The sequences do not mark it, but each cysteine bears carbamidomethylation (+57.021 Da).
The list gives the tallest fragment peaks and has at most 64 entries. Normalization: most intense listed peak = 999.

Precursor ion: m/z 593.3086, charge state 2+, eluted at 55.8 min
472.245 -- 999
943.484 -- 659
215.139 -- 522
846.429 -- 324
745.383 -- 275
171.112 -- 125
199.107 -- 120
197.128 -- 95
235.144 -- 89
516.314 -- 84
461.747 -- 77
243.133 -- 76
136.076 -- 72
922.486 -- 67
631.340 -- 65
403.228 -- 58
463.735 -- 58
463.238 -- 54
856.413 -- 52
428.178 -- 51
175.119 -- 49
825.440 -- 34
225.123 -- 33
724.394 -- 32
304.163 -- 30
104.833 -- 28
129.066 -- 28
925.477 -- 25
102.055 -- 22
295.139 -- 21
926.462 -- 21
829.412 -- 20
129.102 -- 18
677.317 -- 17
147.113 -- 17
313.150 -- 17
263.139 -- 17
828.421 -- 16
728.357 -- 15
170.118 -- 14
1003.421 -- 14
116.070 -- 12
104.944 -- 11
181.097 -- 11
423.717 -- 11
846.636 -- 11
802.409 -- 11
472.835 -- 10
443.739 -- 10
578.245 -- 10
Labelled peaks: [(175.119, "y1 +R"), (304.163, "y2 +E"), (403.228, "y3 +V"), (516.314, "y4 +L"), (631.340, "y5 +D"), (745.383, "y6 +N"), (846.429, "y7 +T"), (423.717, "y7(2+)"), (943.484, "y8 +P"), (472.245, "y8(2+)"), (243.133, "b2 +EI"), (728.357, "y6-NH3"), (828.421, "y7-H2O"), (925.477, "y8-H2O"), (926.462, "y8-NH3"), (463.238, "y8-H2O(2+)"), (463.735, "y8-NH3(2+)"), (225.123, "b2-H2O"), (102.055, "a1"), (215.139, "a2"), (171.112, "int(PT-CO)"), (181.097, "int(PT-H2O)"), (199.107, "int(PT)"), (295.139, "int(PTN-H2O)"), (313.150, "int(PTN)"), (428.178, "int(PTND)")]
Call: EIPTNDLVER (99%)
Molecular formula: C50H84N14O19; Error: -0.9 ppm; Share of listed intensity explained: 83%; Bond coverage: 8 of 9; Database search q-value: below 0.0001; Protein match: Large ribosomal subunit protein uL29 (rpmC, A0A6N2RG43); Position in protein: 10-19; Measured neutral mass: 1184.603 Da; Residues the ladder does not order: E1-I2

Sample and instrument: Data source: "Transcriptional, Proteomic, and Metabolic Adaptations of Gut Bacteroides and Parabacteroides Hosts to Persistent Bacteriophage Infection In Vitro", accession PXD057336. For digestion, trypsin was used. Fragmentation: HCD; instrument: Orbitrap Exploris 480.